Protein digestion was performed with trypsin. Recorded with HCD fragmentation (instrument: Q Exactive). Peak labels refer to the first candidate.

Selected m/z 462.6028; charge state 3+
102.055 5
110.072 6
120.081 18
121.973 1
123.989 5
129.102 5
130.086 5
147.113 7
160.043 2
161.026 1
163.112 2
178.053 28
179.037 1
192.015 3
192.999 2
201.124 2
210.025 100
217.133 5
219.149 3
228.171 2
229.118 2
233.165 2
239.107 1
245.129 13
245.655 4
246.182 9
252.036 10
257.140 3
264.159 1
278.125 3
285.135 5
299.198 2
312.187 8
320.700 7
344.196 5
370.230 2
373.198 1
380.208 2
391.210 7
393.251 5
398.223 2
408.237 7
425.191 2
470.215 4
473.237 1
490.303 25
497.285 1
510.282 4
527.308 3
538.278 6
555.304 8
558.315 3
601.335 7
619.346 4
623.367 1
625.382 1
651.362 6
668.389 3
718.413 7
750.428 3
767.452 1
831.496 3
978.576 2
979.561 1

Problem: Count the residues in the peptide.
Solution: It contains 11 residues.

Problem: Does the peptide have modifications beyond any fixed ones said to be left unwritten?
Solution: Yes. Present: citrullination on R2.

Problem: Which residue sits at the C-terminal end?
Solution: K = lysine.

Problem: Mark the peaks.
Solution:
  147.113 y1
  246.182 y2
  393.251 y3
  490.303 y4
  245.655 y4²⁺
  619.346 y5
  718.413 y6
  831.496 y7
  978.576 y8
  558.315 y9²⁺
  408.237 b3
  555.304 b4
  668.389 b5
  767.452 b6
  497.285 b8²⁺
  129.102 y1-H2O
  130.086 y1-NH3
  228.171 y2-H2O
  601.335 y5-H2O
  391.210 b3-NH3
  538.278 b4-NH3
  651.362 b5-NH3
  750.428 b6-NH3
  527.308 a4
  344.196 internal PFV
  473.237 internal VEPF
  102.055 imm. E
  110.072 imm. H
  120.081 imm. F

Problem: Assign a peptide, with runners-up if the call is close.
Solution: LR(+0.98)HFIVEPFVK
Match confidence: 0.90

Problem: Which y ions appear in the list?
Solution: y1, y2, y3, y4, y5, y6, y7, y8 and y9.